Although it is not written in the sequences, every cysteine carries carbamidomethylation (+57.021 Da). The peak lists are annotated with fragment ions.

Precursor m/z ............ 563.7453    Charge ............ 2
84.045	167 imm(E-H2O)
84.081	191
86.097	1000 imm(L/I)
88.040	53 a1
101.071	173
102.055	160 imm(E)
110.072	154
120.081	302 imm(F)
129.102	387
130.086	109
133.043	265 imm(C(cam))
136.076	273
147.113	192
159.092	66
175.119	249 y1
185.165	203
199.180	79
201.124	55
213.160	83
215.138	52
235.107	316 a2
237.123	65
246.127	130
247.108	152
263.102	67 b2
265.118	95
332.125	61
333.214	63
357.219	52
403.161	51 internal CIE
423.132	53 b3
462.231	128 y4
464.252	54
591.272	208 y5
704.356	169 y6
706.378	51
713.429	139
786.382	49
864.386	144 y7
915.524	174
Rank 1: DFCIEASER
How sure: high
Elemental formula: C46H71N13O18S
Calculated monoisotopic mass: 1125.4761 Da
Explained intensity: 52%
Backbone bonds with an ion: 5 of 8
Protein match: 182 kDa tankyrase-1-binding protein (TNKS1BP1, Q9C0C2)
Protein's organism: Homo sapiens
Observed mass: 1125.476 Da

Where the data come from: The sample is from Homo sapiens. The study examines how stable lentiviral overexpression of HDAC5 changes the proteome of four urothelial carcinoma cell lines (RT112, VM-Cub-1, SW1710, UM-UC-3), each compared with its vector-only control. A benign immortalized urothelial cell line (HBLAK) with vector only was included as a non-cancerous reference. Recorded for this sample: strain: RT-112; material: cultured cells; genotype: HDAC5 overexpression (lentiviral); health: urothelial carcinoma; medium: DMEM GlutaMAX with 10% fetal calf serum. The peptides come from proteins digested with trypsin. Instrument: Q Exactive (fragmentation by HCD).